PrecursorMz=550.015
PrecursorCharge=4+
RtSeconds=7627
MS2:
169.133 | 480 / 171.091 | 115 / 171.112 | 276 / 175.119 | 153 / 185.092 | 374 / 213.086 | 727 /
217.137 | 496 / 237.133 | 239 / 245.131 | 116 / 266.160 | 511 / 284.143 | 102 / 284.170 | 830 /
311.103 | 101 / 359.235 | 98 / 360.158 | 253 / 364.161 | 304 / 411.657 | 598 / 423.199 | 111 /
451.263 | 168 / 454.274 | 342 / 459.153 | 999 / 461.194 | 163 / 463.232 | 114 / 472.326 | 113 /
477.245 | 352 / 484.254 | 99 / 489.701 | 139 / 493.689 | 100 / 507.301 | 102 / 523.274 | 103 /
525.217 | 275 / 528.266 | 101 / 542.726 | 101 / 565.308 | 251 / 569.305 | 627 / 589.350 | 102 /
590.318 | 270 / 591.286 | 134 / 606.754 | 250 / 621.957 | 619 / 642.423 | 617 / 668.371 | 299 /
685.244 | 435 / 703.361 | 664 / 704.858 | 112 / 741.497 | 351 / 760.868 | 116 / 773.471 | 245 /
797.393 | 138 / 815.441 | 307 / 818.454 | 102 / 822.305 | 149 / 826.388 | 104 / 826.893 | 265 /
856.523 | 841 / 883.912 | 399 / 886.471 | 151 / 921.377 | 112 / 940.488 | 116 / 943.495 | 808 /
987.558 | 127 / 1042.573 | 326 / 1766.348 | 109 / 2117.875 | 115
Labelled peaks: y2 +HK = 284.170, y4 +AV = 454.274, y5 +D = 569.305, y6 +V = 668.371, y7 +F = 815.441, y8 +A = 886.471, y9 +G = 943.495, y10 +V = 1042.573, y11²⁺ +H = 590.318, y13²⁺ +PE = 703.361, y14²⁺ +D = 760.868, y15²⁺ +M = 826.388, y16²⁺ +D = 883.912, y17³⁺ +P = 621.957, b2 +GL = 171.112, y2-H2O = 266.160, internal PEH = 364.161, internal EHVG = 423.199, internal PDMD = 459.153, internal PEHVGA = 591.286, internal PDMDPE = 685.244
Interpretation: GLYPDMDPEHVGAFVDAVHK
ID confidence: 99%
Mods: none
Theoretical neutral mass: 2196.0310 Da
Cleavages seen: 15 of 19
From protein: Uroporphyrinogen decarboxylase (UROD, P06132)
Location: 340-359
Organism: Homo sapiens
Residues whose order the peaks leave open: G1-L2, P8-E9, A17-V18, H19-K20

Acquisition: The sample was prepared from Homo sapiens. The fragments were produced by HCD.